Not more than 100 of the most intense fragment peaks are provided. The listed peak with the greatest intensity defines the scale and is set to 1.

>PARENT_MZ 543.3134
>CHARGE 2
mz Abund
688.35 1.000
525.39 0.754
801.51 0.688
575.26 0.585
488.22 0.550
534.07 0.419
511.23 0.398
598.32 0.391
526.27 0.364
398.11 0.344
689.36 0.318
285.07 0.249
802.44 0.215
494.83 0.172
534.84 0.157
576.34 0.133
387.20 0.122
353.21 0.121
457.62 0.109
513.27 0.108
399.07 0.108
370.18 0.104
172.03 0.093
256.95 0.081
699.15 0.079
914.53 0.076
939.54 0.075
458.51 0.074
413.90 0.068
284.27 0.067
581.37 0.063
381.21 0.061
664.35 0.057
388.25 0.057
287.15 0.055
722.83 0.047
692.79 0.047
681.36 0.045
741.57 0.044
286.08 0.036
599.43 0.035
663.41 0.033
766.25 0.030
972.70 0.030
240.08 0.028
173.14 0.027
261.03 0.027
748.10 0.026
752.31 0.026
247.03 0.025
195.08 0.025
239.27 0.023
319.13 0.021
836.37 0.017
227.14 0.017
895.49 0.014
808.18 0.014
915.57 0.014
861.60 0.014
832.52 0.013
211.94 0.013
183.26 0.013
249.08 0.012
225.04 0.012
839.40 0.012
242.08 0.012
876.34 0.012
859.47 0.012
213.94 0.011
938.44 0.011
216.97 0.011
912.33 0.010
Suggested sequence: GNIIISTPE[Methyl]K (prob. 0.90)
Modifications: methylation on E9
Molecular formula: C48H84N12O16
Calculated monoisotopic mass: 1084.6128 Da
Precursor mass error: -0.5 ppm
Share of listed intensity explained: 68%
Cleavages seen: 7 of 9
Order taken from the database: G1-N2, P8-E9
Peaks accounted for: 172.03: b2, 285.07: b3, 370.18: a4 or y3-NH3, 381.21: b4-NH3, 387.20: y3, 398.11: b4, 399.07: b4 isotope, 457.62: y8++, 488.22: y4, 511.23: b5, 534.07: precursor-H2O++, 575.26: y5, 576.34: y5 isotope, 581.37: b6-NH3, 598.32: b6, 599.43: b6 isotope, 681.36: b7-H2O, 688.35: y6, 689.36: y6 isotope, 801.51: y7, 802.44: y7 isotope, 914.53: y8, 915.57: y8 isotope, 939.54: b9

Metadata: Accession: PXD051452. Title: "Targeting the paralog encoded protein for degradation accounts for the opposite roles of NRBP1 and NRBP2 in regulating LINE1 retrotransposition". Species of origin: Homo sapiens. Recorded for this sample: strain: MCF-7; material: cells; extract: immunoprecipitate, in-gel trypsin digest. The peptides come from proteins digested with trypsin. The fragment scans are low resolution (about ±0.5 m/z).